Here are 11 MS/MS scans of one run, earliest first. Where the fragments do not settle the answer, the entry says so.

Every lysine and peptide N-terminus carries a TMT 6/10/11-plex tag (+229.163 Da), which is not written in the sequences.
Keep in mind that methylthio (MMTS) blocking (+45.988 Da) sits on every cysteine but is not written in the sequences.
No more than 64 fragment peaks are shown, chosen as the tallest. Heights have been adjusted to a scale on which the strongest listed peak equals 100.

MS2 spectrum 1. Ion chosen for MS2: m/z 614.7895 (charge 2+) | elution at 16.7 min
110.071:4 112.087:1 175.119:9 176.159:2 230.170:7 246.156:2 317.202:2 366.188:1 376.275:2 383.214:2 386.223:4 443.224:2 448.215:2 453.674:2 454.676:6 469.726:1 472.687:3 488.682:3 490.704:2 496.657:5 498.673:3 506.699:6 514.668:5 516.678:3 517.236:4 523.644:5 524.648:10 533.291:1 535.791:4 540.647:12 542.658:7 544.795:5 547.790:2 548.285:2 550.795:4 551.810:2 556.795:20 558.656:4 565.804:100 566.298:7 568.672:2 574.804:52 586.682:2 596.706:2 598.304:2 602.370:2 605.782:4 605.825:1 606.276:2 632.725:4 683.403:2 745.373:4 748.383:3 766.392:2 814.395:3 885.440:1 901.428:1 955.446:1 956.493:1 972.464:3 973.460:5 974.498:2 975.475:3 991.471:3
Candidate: SS(+79.97)FSQHAR (0.95); S(+79.97)SFSQHAR (0.05)
Positional isomers that this scan does not fully resolve.
Protein match: Prelamin-A/C (Lmna, P48678) | Taxon: Mus musculus
Fragment matches for the leading candidate: imm(H) at 110.071, imm(R-NH3) at 112.087, y1 at 175.119, cleaved tag at 230.170, y2 at 246.156, b1 at 317.202, y3-NH3 at 366.188, y3 at 383.214, b2-H3PO4 at 386.223, b6-H3PO4(2+) at 443.224, b3-H3PO4 at 533.291, precursor-H3PO4(2+) at 565.804, y5 at 598.304, precursor-H2O(2+) at 605.782, precursor-NH3(2+) at 606.276, y6 at 745.373, b5-H3PO4 at 748.383, y7-H3PO4 at 814.395, b6-H3PO4 at 885.440

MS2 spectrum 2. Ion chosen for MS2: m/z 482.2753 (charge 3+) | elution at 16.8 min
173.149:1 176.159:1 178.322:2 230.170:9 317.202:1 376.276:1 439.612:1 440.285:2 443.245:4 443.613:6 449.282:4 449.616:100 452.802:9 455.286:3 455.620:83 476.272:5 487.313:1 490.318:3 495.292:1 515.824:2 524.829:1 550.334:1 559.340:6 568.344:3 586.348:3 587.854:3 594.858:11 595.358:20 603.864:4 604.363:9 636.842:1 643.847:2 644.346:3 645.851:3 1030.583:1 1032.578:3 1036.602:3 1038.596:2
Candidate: SGS(+79.97)GKGGK (0.99)
Protein match: Peptidyl-prolyl cis-trans isomerase NIMA-interacting 4 (Pin4, Q9CWW6) | Taxon: Mus musculus
Fragment matches: cleaved tag at 230.170, b1 at 317.202, y1 at 376.276, b3-H3PO4 at 443.245, precursor-H3PO4(3+) at 449.616, y5(2+) at 452.802, precursor-H2O(3+) at 476.272, y6-H3PO4(2+) at 487.313, y3 at 490.318, y7-H3PO4(2+) at 515.824

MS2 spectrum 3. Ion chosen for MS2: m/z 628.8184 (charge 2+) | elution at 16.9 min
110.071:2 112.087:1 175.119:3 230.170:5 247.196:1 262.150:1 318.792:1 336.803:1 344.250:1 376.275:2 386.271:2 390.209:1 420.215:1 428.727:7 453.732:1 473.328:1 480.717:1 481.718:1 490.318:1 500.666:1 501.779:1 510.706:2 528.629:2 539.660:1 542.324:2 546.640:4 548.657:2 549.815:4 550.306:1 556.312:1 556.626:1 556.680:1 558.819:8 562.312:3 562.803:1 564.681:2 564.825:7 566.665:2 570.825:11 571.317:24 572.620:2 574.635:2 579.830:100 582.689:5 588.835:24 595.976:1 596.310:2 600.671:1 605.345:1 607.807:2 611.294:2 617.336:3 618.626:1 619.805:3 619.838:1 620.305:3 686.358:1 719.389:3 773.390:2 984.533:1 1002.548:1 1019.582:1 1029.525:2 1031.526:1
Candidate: RSS(+79.97)NLQSR (0.80); RS(+79.97)SNLQSR (0.15)
Positional isomers that this scan does not fully resolve.
Protein match: LIM domain-binding protein 3 (Ldb3, Q9JKS4) | Taxon: Mus musculus
Fragment matches for the leading candidate: imm(R-NH3) at 112.087, y1 at 175.119, cleaved tag at 230.170, y2 at 262.150, b1 at 386.271, y3 at 390.209, b3-H3PO4 at 542.324, precursor-H3PO4(2+) at 579.830, y5 at 617.336, precursor-NH3(2+) at 620.305, y6-H3PO4 at 686.358, y7-H3PO4 at 773.390, b7-H3PO4 at 984.533

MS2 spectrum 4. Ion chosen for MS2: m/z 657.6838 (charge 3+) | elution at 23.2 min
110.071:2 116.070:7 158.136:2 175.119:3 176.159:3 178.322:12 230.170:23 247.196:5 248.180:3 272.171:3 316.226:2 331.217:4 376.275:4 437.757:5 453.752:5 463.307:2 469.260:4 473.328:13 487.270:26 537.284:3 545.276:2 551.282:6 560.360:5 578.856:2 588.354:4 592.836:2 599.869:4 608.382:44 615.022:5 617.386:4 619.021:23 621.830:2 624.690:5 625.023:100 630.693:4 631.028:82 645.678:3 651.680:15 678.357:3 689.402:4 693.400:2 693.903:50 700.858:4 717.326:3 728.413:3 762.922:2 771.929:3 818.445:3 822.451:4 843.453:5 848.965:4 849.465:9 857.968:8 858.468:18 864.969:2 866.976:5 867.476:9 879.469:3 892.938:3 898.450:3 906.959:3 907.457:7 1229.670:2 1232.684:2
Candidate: TSS(+79.97)PNKEESPK (0.98)
Protein match: Poly(A) polymerase alpha (Papola, Q61183) | Taxon: Mus musculus
Fragment matches: cleaved tag at 230.170, y3-NH3(2+) at 272.171, b1 at 331.217, y1 at 376.275, y2 at 473.328, b3-H3PO4 at 487.270, y3 at 560.360, y6(2+) at 588.354, b7-H3PO4(2+) at 592.836, precursor-H3PO4(3+) at 625.023, precursor-H2O(3+) at 651.680, y4 at 689.402, y8(2+) at 693.903, y9-H3PO4(2+) at 728.413, y10-H3PO4(2+) at 771.929, y5 at 818.445

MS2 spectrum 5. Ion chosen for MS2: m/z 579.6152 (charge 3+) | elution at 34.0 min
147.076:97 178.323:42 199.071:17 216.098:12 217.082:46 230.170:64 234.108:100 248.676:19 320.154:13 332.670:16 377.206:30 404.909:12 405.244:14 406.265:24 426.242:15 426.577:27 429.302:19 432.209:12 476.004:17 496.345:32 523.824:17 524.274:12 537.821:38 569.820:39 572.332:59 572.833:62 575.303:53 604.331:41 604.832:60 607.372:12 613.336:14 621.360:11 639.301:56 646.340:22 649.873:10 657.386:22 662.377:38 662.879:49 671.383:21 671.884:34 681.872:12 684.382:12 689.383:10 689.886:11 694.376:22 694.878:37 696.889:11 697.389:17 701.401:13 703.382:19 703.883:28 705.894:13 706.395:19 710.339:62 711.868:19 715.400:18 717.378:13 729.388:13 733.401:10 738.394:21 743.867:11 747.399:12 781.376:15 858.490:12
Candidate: M(+15.99)FDAAKS(+79.97)PTSQ (0.98)
Protein match: Troponin I, slow skeletal muscle (Tnni1, Q9WUZ5) | Taxon: Mus musculus
Fragment matches: y1 at 147.076, y2-H2O at 216.098, y2-NH3 at 217.082, cleaved tag at 230.170, y2 at 234.108, b1 at 377.206, y4 at 432.209, b2 at 524.274, b6(2+) at 569.820, b3-CH4SO at 575.303, b7-H3PO4(2+) at 604.331, b7-H3PO4(2+) 13C at 604.832, b3 at 639.301, b4-CH4SO at 646.340, b9-H3PO4(2+) at 703.382, b9-H3PO4(2+) 13C at 703.883, b4 at 710.339, b5-CH4SO at 717.378, b5 at 781.376, y6-H3PO4 at 858.490

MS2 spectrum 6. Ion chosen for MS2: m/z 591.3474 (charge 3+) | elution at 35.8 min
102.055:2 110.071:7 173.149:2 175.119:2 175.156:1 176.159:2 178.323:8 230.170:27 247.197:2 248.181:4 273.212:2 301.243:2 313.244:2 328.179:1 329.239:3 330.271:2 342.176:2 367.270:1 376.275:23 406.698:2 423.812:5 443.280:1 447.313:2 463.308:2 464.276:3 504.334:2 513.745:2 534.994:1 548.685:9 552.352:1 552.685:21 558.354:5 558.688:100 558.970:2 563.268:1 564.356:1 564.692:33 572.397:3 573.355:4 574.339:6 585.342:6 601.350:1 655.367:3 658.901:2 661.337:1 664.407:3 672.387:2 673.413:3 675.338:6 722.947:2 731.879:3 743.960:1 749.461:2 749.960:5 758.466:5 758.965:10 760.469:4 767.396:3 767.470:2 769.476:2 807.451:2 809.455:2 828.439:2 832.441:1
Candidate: VNASASS(+79.97)LKK (0.60); VNASAS(+79.97)SLKK (0.40)
Positional isomers that this scan does not fully resolve.
Protein match: Fascin (Fscn1, Q61553) | Taxon: Mus musculus
Fragment matches for the leading candidate: cleaved tag at 230.170, a1 at 301.243, b1 at 329.239, y2(2+) at 367.270, y1 at 376.275, y3(2+) at 423.812, b2 at 443.280, precursor-H3PO4(3+) at 558.688, a4 at 573.355, precursor-H2O(3+) at 585.342, b4 at 601.350, b5-NH3 at 655.367, b5 at 672.387, y9-H3PO4(2+) at 673.413, b7-H3PO4 at 828.439

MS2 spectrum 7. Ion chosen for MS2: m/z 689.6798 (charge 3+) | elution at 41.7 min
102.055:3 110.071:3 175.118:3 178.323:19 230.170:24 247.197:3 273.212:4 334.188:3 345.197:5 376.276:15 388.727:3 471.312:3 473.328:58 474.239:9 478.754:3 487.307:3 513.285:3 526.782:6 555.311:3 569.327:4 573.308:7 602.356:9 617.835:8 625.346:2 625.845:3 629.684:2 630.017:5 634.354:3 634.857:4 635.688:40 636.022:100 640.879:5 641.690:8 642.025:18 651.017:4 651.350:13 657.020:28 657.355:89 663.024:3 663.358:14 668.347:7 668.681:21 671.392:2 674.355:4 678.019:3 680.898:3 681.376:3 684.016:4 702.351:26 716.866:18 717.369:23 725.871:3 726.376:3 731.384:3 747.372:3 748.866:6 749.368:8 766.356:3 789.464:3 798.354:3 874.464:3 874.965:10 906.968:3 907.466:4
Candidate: DEVEPPRIS(+79.97)M(+15.99)DPK (0.99)
Protein match: Titin (Ttn, A2ASS6) | Taxon: Mus musculus
Fragment matches: imm(E) at 102.055, cleaved tag at 230.170, b1 at 345.197, y1 at 376.276, y2 at 473.328, b2 at 474.239, b7(2+) at 526.782, b3 at 573.308, b9-H3PO4(2+) at 617.835, y9-H3PO4(2+) at 634.354, y9-H3PO4(2+) 13C at 634.857, precursor-H3PO4(3+) at 657.020, precursor-CH4SO(3+) at 668.347, y4-CH4SO at 671.392, a4 at 674.355, b4 at 702.351, b11-H3PO4(2+) at 748.866, b11-H3PO4(2+) 13C at 749.368

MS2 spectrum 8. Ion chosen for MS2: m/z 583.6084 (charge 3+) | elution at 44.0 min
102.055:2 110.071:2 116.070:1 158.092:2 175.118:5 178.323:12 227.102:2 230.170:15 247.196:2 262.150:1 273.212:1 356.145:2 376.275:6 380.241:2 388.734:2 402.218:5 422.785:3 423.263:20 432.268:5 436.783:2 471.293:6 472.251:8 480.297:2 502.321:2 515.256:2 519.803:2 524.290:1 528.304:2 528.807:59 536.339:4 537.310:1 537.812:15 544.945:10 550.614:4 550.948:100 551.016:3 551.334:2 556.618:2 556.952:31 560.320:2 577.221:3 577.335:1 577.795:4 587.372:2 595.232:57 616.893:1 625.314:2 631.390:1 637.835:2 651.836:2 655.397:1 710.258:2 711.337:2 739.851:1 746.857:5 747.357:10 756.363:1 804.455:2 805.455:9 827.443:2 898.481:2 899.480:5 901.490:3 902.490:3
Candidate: GDKLS(+79.97)DPCSSR (0.99)
Protein match: NK-tumor recognition protein (Nktr, P30415) | Taxon: Mus musculus
Fragment matches: y1-NH3 at 158.092, y1 at 175.118, cleaved tag at 230.170, y2 at 262.150, b3(2+) at 380.241, b2 at 402.218, b4(2+) at 436.783, b5-H3PO4(2+) at 471.293, b6-H3PO4(2+) at 528.807, precursor-H3PO4(3+) at 550.948, y5-H2O at 577.221, b7-H3PO4(2+) at 577.335, b6(2+) at 577.795, y5 at 595.232, y9-H3PO4(2+) at 625.314, b8-H3PO4(2+) at 651.836, y6 at 710.258

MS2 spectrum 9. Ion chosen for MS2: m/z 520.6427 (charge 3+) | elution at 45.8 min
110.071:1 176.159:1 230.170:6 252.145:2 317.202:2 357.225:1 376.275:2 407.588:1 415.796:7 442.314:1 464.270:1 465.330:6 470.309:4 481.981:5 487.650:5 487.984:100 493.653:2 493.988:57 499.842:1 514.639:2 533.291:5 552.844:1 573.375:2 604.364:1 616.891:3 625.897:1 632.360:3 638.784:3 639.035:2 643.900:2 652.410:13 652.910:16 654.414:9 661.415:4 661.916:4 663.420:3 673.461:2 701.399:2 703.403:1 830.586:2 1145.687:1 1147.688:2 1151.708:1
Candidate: SFS(+79.97)VPKK (0.90)
Protein match: Protein furry homolog (Fry, E9Q8I9) | Taxon: Mus musculus
Fragment matches: cleaved tag at 230.170, b1 at 317.202, y1 at 376.275, y3(2+) at 415.796, b2 at 464.270, y4(2+) at 465.330, precursor-H3PO4(3+) at 487.984, y5-H3PO4(2+) at 499.842, precursor-H2O(3+) at 514.639, b3-H3PO4 at 533.291, y6-H3PO4(2+) at 573.375, b4-H3PO4 at 632.360, y3 at 830.586

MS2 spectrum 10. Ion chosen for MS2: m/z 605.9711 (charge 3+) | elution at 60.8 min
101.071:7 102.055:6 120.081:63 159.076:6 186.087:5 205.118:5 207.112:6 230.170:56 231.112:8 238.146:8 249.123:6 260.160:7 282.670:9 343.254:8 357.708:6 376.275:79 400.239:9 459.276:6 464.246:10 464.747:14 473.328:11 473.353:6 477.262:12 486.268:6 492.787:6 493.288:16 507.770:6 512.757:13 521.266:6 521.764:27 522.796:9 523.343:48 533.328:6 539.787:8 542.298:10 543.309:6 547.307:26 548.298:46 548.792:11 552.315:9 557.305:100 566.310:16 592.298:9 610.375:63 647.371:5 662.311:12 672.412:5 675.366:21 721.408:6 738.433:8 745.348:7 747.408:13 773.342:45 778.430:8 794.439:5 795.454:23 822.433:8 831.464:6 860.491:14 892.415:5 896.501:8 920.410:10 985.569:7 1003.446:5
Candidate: TS(+79.97)FQFTGQSFK (0.75); T(+79.97)SFQFTGQSFK (0.25)
Positional isomers that this scan does not fully resolve.
Protein match: Titin (Ttn, A2ASS6) | Taxon: Mus musculus
Fragment matches for the leading candidate: imm(Q) at 101.071, imm(F) at 120.081, TG internal at 159.076, GQ internal at 186.087, cleaved tag at 230.170, FT-H2O internal at 231.112, FT internal at 249.123, y1 at 376.275, b2-H3PO4 at 400.239, y2 at 523.343, b3-H3PO4 at 547.307, y3 at 610.375, b4-H3PO4 at 675.366, y4-NH3 at 721.408, y4 at 738.433, a4 at 745.348, b4 at 773.342, y5-NH3 at 778.430, y5 at 795.454, b5-H3PO4 at 822.433, a5 at 892.415, y6 at 896.501, b5 at 920.410, b6-H2O at 1003.446

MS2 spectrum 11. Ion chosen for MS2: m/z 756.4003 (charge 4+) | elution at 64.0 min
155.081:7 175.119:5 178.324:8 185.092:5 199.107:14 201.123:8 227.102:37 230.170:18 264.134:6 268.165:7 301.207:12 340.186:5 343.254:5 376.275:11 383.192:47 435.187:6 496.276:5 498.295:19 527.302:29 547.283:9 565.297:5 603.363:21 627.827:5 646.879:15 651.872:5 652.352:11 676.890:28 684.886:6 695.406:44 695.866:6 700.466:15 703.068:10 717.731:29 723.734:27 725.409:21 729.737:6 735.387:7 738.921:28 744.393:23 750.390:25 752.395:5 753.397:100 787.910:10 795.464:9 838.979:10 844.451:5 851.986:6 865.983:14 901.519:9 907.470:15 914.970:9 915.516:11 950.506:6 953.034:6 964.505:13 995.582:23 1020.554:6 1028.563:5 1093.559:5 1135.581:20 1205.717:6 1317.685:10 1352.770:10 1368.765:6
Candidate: APEPEPGLDLSLSPSPLPES(+79.97)PKAR (0.99)
Protein match: Protein phosphatase 1 regulatory subunit 35 (Ppp1r35, Q9D8C8) | Taxon: Mus musculus
Fragment matches: PG internal at 155.081, y1 at 175.119, SP internal at 185.092, PE-CO internal at 199.107, LS internal at 201.123, PE internal at 227.102, cleaved tag at 230.170, PGL internal at 268.165, b1 at 301.207, LPE internal at 340.186, PGLD internal at 383.192, PGLDL internal at 496.276, y7-H3PO4(2+) at 498.295, b3 at 527.302, y7(2+) at 547.283, y9-H3PO4(2+) at 603.363, y10-H3PO4(2+) at 646.879, y9(2+) at 652.352, y11-H3PO4(2+) at 695.406, y10(2+) at 695.866, y4 at 700.466, b5-H2O at 735.387, y12-H3PO4(2+) at 738.921, y11(2+) at 744.393, b5 at 753.397, y12(2+) at 787.910, y13-H3PO4(2+) at 795.464, y14-H3PO4(2+) at 838.979, y13(2+) at 844.451, b7 at 907.470, y16-H3PO4(2+) at 953.034, y7-H3PO4 at 995.582, b8 at 1020.554, y7 at 1093.559, b9 at 1135.581, y9-H3PO4 at 1205.717, b11-H2O at 1317.685

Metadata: Biological source: Mus musculus. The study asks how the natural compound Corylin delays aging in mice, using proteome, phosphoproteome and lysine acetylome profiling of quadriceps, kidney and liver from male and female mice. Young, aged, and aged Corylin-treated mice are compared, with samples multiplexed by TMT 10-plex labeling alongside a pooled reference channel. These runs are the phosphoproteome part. The proteins had been digested by trypsin. Data were collected on Orbitrap Fusion Lumos.